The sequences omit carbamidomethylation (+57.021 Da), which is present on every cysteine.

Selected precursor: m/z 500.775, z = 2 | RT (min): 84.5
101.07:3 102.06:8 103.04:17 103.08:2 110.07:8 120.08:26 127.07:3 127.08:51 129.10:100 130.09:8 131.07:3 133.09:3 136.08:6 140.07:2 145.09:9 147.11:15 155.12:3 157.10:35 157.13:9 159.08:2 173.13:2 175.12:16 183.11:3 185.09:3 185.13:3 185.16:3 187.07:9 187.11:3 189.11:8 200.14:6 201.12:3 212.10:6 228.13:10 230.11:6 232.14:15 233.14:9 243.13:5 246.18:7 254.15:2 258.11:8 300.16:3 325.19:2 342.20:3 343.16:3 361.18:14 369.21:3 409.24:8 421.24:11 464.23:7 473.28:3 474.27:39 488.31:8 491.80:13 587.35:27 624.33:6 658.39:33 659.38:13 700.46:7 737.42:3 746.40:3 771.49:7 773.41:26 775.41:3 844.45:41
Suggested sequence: GVADAILEGR, 99%
Calculated mass: 999.5349 Da; Explained intensity: 57%; Cleavages seen: 8 of 9; Residues whose order the peaks leave open: G1-V2
Fragment assignments:
mz,ion
102.06,immonium E
129.10,a2
157.10,b2
157.13,int(AI-CO)
159.08,int(AD-CO)
175.12,y1
185.13,int(AI)
187.07,int(AD)
200.14,a3
228.13,b3
232.14,y2
243.13,int(LE)
258.11,int(ADA)
300.16,int(DAI)
343.16,b4
361.18,y3
474.27,y4
587.35,y5
658.39,y6
773.41,y7
844.45,y8

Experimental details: Enzymatic digestion was performed using trypsin. Which instrument and fragmentation? Q Exactive HF and HCD.